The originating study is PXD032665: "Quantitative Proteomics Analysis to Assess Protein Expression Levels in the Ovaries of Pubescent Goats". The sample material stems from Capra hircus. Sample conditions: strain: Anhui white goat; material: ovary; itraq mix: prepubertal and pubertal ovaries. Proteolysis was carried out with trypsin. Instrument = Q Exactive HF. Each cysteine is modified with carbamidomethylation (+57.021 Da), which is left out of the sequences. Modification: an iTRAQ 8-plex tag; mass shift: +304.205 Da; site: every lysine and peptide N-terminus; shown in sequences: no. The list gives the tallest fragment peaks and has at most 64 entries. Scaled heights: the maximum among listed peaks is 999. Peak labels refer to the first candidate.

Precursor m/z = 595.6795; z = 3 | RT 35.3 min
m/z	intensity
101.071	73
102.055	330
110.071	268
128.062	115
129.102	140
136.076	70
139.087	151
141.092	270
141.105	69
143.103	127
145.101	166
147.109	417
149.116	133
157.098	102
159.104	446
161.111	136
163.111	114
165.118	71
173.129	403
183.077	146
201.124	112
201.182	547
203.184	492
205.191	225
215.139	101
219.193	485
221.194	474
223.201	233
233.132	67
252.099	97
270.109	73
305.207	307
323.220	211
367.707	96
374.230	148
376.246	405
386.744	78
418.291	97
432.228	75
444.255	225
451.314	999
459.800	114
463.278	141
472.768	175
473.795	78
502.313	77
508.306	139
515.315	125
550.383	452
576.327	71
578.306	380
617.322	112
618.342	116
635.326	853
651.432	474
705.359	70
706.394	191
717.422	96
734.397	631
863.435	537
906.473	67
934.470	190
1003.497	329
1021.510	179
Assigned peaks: 451.314 -> y1; 550.383 -> y2; 651.432 -> y3; 376.246 -> b1; 463.278 -> b2; 578.306 -> b3; 635.326 -> b4; 734.397 -> b5; 863.435 -> b6; 934.470 -> b7; 1021.510 -> b8; 617.322 -> b4-H2O; 1003.497 -> b8-H2O; 906.473 -> a7; 102.055 -> imm. E
What it could be:
1. ASN[Deamidated]GVEASITVK 0.99
Elemental formula: C63[13C]14H133N19[15N]2O26; Theoretical neutral mass: 1784.0141 Da; Precursor mass error: +1.4 ppm; Bond coverage: 11 of 11; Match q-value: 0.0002; Neutral mass: 1784.017 Da